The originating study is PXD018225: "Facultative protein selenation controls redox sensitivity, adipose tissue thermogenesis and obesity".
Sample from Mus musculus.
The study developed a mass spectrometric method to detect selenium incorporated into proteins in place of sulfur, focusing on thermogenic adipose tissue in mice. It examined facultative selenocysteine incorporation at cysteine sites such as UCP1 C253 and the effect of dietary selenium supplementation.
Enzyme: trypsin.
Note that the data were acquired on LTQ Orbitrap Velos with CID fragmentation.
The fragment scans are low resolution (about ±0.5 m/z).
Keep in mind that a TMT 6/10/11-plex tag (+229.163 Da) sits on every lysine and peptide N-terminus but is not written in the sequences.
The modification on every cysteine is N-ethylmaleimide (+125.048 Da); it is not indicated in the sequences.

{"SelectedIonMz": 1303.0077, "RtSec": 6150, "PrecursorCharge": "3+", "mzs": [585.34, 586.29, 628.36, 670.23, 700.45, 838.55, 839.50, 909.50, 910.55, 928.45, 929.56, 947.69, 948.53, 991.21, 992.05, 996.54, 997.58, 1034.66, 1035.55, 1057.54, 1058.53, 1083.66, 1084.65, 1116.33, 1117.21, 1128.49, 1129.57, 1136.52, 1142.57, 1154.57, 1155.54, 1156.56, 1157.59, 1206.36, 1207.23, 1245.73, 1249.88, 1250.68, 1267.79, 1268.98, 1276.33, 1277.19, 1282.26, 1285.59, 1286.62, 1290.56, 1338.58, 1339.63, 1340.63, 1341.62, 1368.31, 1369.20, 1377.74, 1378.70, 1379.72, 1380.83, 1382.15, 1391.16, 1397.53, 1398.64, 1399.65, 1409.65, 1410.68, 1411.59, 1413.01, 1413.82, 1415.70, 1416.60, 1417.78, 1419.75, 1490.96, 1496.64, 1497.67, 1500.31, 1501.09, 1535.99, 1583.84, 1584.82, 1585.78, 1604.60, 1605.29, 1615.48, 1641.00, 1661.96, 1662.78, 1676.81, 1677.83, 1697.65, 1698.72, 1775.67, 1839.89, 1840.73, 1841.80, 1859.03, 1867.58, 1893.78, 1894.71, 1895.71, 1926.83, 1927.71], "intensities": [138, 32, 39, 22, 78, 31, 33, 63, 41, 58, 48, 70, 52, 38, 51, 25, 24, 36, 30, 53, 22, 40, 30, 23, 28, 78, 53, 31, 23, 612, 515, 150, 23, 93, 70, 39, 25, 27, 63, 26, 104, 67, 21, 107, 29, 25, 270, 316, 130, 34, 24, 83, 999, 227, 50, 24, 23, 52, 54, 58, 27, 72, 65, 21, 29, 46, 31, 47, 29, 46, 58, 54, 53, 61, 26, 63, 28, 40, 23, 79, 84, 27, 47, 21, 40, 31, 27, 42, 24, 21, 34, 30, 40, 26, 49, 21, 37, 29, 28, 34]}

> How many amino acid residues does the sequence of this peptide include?
It contains 37 residues.

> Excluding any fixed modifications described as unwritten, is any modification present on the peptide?
No modifications to list.

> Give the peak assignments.
- y5, 585.34
- y6, 700.45
- y8, 928.45
- y9, 1057.54
- y10, 1128.49
- y12, 1338.58
- y13, 1409.65
- y14, 1496.64
- y15, 1583.84
- y20²⁺, 1034.66
- b4, 628.36
- b6, 838.55
- b7, 909.50
- b8, 996.54
- b9, 1083.66
- b10, 1154.57
- b13, 1419.75
- b16, 1676.81
- b17, 1839.89
- b23²⁺, 1206.36
- b25²⁺, 1285.59
- b10-H2O, 1136.52
- b25-H2O²⁺, 1276.33
- y5 M+1, 586.29
- b7 M+1, 910.55
- y9 M+1, 1058.53
- b9 M+1, 1084.65
- y10 M+1, 1129.57
- b10 M+1, 1155.54
- y13 M+1, 1410.68
- y14 M+1, 1497.67
- b16 M+1, 1677.83
- b17 M+1, 1840.73

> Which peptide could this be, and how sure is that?
AEPTPLASSAPPAGSLYSSPVNSSAPLAEDIDPELAR [99%]